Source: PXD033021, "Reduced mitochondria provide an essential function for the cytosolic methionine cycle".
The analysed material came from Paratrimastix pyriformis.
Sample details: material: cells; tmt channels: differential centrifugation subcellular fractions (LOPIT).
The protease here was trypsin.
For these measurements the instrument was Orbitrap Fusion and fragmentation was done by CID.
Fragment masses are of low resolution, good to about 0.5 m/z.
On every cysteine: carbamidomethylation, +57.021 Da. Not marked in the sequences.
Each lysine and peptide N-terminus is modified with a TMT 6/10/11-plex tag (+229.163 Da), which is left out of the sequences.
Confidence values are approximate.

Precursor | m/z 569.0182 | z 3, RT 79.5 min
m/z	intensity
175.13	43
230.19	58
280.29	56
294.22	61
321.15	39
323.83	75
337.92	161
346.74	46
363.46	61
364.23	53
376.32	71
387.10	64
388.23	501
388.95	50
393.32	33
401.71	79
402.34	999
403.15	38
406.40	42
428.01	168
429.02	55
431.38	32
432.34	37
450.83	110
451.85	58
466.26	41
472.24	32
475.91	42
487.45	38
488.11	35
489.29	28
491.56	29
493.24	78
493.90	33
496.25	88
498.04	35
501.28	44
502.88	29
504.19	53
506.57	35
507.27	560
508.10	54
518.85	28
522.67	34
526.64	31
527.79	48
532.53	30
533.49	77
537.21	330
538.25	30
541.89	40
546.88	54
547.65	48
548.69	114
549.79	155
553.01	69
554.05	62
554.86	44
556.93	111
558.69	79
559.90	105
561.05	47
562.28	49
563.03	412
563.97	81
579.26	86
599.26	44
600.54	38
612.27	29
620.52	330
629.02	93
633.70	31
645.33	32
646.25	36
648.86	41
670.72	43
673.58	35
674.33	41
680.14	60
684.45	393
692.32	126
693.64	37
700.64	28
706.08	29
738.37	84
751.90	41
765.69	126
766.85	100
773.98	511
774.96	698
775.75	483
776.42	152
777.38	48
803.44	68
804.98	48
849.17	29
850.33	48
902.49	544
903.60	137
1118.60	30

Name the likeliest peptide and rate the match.
- KSEPLILQYR - 0.99

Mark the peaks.
175.13 y_1, 466.26 y_3, 579.26 y_4, 692.32 y_5, 902.49 y_7, 1118.60 y_9, 559.90 y_9^2+, 674.33 b_2, 803.44 b_3, 402.34 b_3^2+, 450.83 b_4^2+, 507.27 b_5^2+, 620.52 b_7^2+, 684.45 b_8^2+, 765.69 b_9^2+, 337.92 b_2^2+ or y_2, 563.03 prec-H2O^3+, 903.60 y_7 isotope

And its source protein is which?
Uncharacterized protein (PAPYR_1015, A0ABQ8UTC0), residues 197 to 206.

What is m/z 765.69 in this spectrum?
That's b_9^2+ at m/z 765.69, in other words the first 9 residues (KSEPLILQY), charge 2+.